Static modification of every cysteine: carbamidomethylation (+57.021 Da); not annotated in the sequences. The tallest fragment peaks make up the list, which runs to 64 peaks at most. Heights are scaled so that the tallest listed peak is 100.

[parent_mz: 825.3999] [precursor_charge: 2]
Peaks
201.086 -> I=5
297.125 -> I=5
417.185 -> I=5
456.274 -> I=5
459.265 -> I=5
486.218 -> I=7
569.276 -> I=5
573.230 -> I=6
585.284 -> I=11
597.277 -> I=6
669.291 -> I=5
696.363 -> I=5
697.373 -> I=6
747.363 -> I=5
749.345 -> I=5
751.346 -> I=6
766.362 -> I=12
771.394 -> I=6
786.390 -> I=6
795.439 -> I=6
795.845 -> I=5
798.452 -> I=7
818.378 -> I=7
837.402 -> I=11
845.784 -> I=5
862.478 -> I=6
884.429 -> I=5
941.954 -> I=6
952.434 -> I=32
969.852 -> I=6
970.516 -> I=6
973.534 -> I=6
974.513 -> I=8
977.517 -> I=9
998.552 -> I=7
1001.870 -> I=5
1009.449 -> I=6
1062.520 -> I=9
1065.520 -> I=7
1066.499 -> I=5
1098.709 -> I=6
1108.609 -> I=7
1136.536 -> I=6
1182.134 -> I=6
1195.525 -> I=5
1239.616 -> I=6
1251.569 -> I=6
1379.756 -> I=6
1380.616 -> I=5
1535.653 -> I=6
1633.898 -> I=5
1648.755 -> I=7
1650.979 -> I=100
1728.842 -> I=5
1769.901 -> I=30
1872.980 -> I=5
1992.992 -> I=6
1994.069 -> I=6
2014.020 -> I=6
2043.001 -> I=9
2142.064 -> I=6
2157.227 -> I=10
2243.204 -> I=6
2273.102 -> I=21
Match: GVLEDALDAFCQVGR (99%)
Theoretical neutral mass: 1648.7879 Da; Precursor mass error: -1.6 ppm; Precursor neutral mass: 1648.785 Da; Order taken from the database: G1-V2, F10-C11, Q12-R15
Peak annotations: 459.265: y4, 766.362: y6, 837.402: y7, 952.434: y8, 1065.520: y9, 1136.536: y10, 1251.569: y11, 1380.616: y12, 747.363: y13^2, 585.284: b6, 884.429: b9, 749.345: y6-17

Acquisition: The sample was prepared from Mus musculus. Recorded for this sample: material: sperm from caudal epididymis; time: 8 weeks old; multiplexed genotypes: Tmem232 knockout and wild type. enzyme=trypsin. MS/MS acquired on timsTOF Pro. The peak lists were processed by MaxQuant, which moves fragments of known charge to their 1+ m/z.